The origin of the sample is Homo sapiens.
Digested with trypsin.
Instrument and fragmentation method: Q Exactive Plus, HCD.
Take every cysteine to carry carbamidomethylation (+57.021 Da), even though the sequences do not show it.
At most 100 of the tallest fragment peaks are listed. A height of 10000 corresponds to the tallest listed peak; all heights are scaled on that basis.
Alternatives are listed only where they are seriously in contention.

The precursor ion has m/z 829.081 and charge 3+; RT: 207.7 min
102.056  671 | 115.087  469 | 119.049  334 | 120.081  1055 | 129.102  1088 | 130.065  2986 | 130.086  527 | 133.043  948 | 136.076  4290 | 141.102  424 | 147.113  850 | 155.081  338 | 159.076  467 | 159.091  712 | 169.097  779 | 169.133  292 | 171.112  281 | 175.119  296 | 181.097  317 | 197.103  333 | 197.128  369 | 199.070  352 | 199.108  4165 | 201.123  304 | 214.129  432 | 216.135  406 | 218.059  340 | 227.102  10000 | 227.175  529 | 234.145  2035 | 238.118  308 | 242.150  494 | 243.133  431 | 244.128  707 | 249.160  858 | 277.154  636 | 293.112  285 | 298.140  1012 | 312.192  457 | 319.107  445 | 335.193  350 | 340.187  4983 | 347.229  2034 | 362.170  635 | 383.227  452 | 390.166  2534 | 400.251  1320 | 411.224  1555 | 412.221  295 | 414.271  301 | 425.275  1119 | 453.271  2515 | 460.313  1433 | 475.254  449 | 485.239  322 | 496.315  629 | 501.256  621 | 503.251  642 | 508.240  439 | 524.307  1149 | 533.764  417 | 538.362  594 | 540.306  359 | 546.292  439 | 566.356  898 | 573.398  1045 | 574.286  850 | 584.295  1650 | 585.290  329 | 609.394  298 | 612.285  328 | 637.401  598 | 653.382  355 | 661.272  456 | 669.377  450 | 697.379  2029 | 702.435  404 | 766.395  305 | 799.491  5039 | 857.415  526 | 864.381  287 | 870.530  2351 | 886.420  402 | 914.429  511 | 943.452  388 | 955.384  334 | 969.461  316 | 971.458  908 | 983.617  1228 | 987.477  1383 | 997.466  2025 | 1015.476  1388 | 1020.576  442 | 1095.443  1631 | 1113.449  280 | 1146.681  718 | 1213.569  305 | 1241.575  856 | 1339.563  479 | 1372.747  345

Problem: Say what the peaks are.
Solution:
147.113: y1 +K
234.145: y2 +S
347.229: y3 +L
460.313: y4 +I
573.398: y5 +I
702.435: y6 +E
799.491: y7 +P
400.251: y7++
870.530: y8 +A
983.617: y9 +L
1146.681: y10 +Y
214.129: b2 +GR
501.256: b4 +TW
955.384: b7 +T(ph)LC
1113.449: b9 +GT
1339.563: b11 +PE
129.102: y1-H2O
130.086: y1-NH3
216.135: y2-H2O
197.103: b2-NH3
584.295: b5-H3PO4
697.379: b6-H3PO4
857.415: b7-H3PO4
914.429: b8-H3PO4
1015.476: b9-H3PO4
1095.443: b9-H2O
508.240: b9-H3PO4++
1241.575: b11-H3PO4
661.272: b11-H2O++
298.140: APE internal
319.107: CGT internal
340.187: PEI internal
390.166: PEY internal
411.224: LAPE internal
453.271: PEII internal
503.251: PEYL internal
566.356: PEIIL internal
574.286: PEYLA internal
653.382: PEIILS internal
102.056: immonium E
133.043: immonium C(cam)
136.076: immonium Y
159.091: immonium W

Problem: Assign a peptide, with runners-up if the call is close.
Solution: GRTWT(ph)LCGTPEYLAPEIILSK, 0.95

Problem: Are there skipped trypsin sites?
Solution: The enzyme failed to cut after R2, giving a count of 1.

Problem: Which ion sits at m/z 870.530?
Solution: The peak at m/z 870.530 is the ion y8, which here means the last 8 residues (APEIILSK), charge 1+.

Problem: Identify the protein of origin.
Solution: cAMP-dependent protein kinase catalytic subunit alpha (PRKACA, P17612), residues 194 to 214; number of other genes with the same peptide: 2.

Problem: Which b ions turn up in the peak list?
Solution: b2, b4, b7, b9 and b11.